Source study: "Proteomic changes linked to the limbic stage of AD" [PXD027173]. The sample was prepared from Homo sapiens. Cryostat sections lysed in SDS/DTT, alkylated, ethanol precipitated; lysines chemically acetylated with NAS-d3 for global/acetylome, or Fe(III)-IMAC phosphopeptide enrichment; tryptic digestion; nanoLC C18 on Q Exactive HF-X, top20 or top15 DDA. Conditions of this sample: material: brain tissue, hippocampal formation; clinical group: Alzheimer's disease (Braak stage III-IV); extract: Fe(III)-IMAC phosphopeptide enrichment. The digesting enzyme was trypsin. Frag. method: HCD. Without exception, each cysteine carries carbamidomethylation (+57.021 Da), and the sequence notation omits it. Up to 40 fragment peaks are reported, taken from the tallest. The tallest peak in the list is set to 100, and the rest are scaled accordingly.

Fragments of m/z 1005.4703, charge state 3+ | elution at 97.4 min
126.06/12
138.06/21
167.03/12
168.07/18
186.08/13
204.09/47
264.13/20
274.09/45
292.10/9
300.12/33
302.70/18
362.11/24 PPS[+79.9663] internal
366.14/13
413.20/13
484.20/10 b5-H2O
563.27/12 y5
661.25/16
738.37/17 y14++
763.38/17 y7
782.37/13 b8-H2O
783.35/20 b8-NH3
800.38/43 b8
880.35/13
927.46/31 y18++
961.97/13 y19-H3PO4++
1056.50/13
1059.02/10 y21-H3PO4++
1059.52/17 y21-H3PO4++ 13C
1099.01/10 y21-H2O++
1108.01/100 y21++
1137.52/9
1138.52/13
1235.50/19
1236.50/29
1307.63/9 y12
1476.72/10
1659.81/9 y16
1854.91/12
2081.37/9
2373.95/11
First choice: AAEETANLPPS[+79.9663]PPPSPASEQTVTVEEASK (90%)
Modified residues: phosphorylation on S11
Chemical formula: C125H201N32O52P
Error: +2.8 ppm
Matched intensity: 45%
Organism: Homo sapiens
Neutral mass: 3013.389 Da